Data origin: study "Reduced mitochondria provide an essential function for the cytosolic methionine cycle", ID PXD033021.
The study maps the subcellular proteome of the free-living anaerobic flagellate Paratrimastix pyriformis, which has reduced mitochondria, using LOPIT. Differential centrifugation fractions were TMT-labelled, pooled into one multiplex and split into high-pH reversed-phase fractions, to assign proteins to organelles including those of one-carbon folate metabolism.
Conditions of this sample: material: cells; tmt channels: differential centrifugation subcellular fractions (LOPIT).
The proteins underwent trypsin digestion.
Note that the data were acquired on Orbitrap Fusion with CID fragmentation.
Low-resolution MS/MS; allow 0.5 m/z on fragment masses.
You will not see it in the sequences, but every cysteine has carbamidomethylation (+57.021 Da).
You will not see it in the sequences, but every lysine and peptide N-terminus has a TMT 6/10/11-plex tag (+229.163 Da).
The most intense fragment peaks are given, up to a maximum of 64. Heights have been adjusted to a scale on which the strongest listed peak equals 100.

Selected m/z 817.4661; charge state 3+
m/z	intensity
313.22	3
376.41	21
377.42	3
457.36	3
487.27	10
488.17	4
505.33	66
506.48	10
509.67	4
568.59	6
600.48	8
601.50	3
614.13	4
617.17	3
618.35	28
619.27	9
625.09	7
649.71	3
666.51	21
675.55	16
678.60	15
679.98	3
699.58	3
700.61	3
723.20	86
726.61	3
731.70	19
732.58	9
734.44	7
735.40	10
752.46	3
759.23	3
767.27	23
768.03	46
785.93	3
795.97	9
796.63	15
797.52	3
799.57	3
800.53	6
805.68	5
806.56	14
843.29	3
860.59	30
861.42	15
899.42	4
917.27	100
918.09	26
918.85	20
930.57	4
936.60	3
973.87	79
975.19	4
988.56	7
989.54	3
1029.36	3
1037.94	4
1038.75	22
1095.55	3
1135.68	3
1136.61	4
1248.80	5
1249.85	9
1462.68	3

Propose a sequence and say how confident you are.
#1 EVGDGTTFVITLAGEILEK, very high

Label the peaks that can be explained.
376.41  y1
377.42  y1 M+1
487.27  a3 or y2-H2O
505.33  y2
506.48  y2 M+1
568.59  b9++
600.48  y3-H2O
618.35  y3
619.27  y3 M+1
625.09  b10++
666.51  b11-H2O++
675.55  b11++
723.20  b12-H2O++
731.70  y4
732.58  y4 M+1
767.27  b13++
795.97  b14++
860.59  y5
861.42  y5 M+1
917.27  b16++
973.87  b17++
1135.68  b9
1248.80  b10
1462.68  b12

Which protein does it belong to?
CCT-theta (PAPYR_2880, A0ABQ8UNA1), residues 84 to 102.